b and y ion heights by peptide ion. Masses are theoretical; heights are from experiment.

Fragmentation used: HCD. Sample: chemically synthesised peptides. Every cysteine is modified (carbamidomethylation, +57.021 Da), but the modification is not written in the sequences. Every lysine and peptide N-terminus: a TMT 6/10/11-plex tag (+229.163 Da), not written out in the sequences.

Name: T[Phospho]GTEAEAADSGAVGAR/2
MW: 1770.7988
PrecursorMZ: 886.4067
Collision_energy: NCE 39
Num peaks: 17
175.119 260 y1
246.156 70 y2
303.178 50 y3
402.246 70 y4
411.184 70 b1
473.283 40 y5
530.305 90 y6
617.337 999 y7
732.363 80 y8
769.333 60 b5
803.401 80 y9
874.438 170 y10
898.376 40 b6
1003.480 110 y11
1074.517 240 y12
1203.560 60 y13
1361.629 130 y15

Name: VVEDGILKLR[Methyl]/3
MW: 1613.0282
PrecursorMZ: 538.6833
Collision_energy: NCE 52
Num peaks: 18
189.135 999 y1
302.219 80 y2
329.239 819 b1
330.242 120 y3^2
428.307 490 b2
471.837 90 y6^2
529.350 100 y7^2
557.350 250 b3
643.406 30 y9^2
659.477 30 y3
672.377 430 b4
729.398 430 b5
772.561 50 y4
842.482 120 b6
942.666 60 y6
955.566 20 b7
1057.693 30 y7
1186.736 20 y8

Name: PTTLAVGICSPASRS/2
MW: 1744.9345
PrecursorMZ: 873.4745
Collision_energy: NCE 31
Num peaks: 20
262.151 100 y2
428.271 539 b2
517.273 290 y5
529.318 639 b3
604.305 270 y6
642.402 799 b4
713.440 999 b5
764.336 230 y7
812.508 849 b6
820.953 709 b14^2
869.529 410 b7
877.420 180 y8
934.441 769 y9
982.613 320 b8
1033.510 490 y10
1104.547 569 y11
1142.644 140 b9
1217.631 210 y12
1229.676 210 b10
1318.678 170 y13

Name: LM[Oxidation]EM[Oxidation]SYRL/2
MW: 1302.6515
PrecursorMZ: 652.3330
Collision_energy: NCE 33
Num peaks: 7
343.254 999 b1
451.266 400 y3
538.298 200 y4
586.786 599 b7^2
619.332 799 b3
685.334 200 y5
853.400 200 b5

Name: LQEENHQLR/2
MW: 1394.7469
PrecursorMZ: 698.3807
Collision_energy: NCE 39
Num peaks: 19
175.119 959 y1
288.203 260 y2
343.254 779 b1
416.262 170 y3
471.313 420 b2
490.754 679 b6^2
553.320 210 y4
554.783 769 b7^2
600.355 400 b3
611.325 220 b8^2
667.363 450 y5
729.398 559 b4
796.406 390 y6
843.441 999 b5
925.449 310 y7
980.500 450 b6
1053.507 649 y8
1108.558 250 b7
1221.642 490 b8

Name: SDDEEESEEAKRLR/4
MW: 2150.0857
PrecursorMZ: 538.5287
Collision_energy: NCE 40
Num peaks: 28
175.119 330 y1
288.203 50 y2
291.538 120 y5^3
317.202 50 b1
334.552 150 y6^3
377.566 20 y7^3
401.285 20 y4^2
406.577 290 y8^3
432.229 250 b2
436.803 90 y5^2
449.591 160 y9^3
492.605 90 y10^3
501.324 130 y6^2
535.620 90 y11^3
547.256 999 b3
565.846 80 y7^2
573.962 50 y12^3
609.362 450 y8^2
612.304 40 y13^3
621.971 60 b12^3
659.665 90 b13^3
673.883 250 y9^2
676.299 589 b4
738.404 120 y10^2
802.926 30 y11^2
805.341 310 b5
934.384 70 b6
1150.458 20 b8

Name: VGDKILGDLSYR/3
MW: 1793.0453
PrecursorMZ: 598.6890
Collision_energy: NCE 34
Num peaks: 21
175.119 318 y1
329.239 125 b1
338.182 23 y2
386.260 23 b2
425.214 34 y3
429.776 91 b4^2
486.318 170 b5^2
501.287 352 b3
538.298 693 y4
542.860 125 b6^2
571.371 45 b7^2
628.884 999 b8^2
647.390 363 y9^2
653.325 23 y5
685.426 91 b9^2
710.347 57 y6
728.942 159 b10^2
733.414 102 y11^2
810.474 79 b11^2
823.431 45 y7
936.515 11 y8

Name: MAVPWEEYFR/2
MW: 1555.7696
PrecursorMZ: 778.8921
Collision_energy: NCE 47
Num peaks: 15
175.119 450 y1
322.187 90 y2
361.211 819 b1
372.172 10 y5^2
432.248 999 b2
485.251 150 y3
531.316 589 b3
614.293 80 y4
628.369 20 b4
743.336 20 y5
814.448 40 b5
929.415 20 y6
943.491 20 b6
1026.468 50 y7
1196.573 10 y9

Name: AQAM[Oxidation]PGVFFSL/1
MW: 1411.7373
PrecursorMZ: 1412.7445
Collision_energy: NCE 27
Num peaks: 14
301.207 60 b1
429.266 170 b2
500.303 300 b3
647.338 999 b4
744.391 20 b5
766.413 490 y7
801.413 80 b6
900.481 450 b7
913.449 50 y8
984.486 20 y9
1047.549 300 b8
1112.544 30 y10
1194.618 240 b9
1281.650 150 b10